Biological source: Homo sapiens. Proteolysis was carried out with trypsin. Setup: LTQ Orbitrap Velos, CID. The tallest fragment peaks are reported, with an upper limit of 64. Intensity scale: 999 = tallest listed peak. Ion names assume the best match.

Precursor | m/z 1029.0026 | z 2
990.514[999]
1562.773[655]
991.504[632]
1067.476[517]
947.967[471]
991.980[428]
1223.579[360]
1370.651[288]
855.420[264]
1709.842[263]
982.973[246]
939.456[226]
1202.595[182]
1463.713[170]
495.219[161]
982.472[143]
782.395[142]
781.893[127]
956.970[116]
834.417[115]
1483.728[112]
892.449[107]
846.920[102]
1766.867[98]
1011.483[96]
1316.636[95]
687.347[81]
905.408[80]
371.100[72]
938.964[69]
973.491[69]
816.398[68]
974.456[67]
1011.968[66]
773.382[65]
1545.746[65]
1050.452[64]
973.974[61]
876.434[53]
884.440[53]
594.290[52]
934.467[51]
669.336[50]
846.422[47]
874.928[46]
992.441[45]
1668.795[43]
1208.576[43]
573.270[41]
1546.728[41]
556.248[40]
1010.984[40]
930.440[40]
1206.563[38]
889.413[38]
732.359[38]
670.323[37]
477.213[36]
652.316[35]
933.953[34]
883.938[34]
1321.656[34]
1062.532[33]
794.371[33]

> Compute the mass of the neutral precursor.
Taking the proton mass 1.00728 off the m/z and then multiplying by 2 gives 2055.991 Da.

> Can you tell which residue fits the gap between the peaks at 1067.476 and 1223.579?
The spacing of 156.103 matches arginine (R), whose residue mass is 156.101.

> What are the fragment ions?
990.51 b9 | 1562.77 b14 | 1067.48 y10 | 947.97 b17++ | 1223.58 y11 | 1370.65 y12 | 855.42 b15++ | 1709.84 b15 | 982.97 b18-NH3++ | 939.46 b17-NH3++ | 1202.60 b11 | 1463.71 b13 | 495.22 y5 | 982.47 b18-H2O++ | 782.40 b14++ isotope | 781.89 b14++ | 956.97 y17++ | 834.42 b8 | 1483.73 y13 | 846.92 b15-NH3++ | 1766.87 b16 | 1316.64 b12 | 687.35 b7 | 938.96 b17-H2O++ | 973.49 b9-NH3 | 816.40 b8-H2O | 773.38 b14-NH3++ | 1545.75 b14-NH3 | 1050.45 y10-NH3 | 884.44 b16++ isotope | 594.29 y6 | 669.34 b7-H2O | 846.42 b15-H2O++ | 874.93 b16-H2O++ | 1668.80 y15 | 573.27 PDNFV internal | 556.25 b6-H2O | 1206.56 y11-NH3 | 732.36 b13++ | 670.32 b7-NH3 | 477.21 y5-H2O | 883.94 b16++

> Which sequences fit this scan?
SGPFGQIFRPDNFVFGQSG
Estimated probability: 0.99
Next best: n/a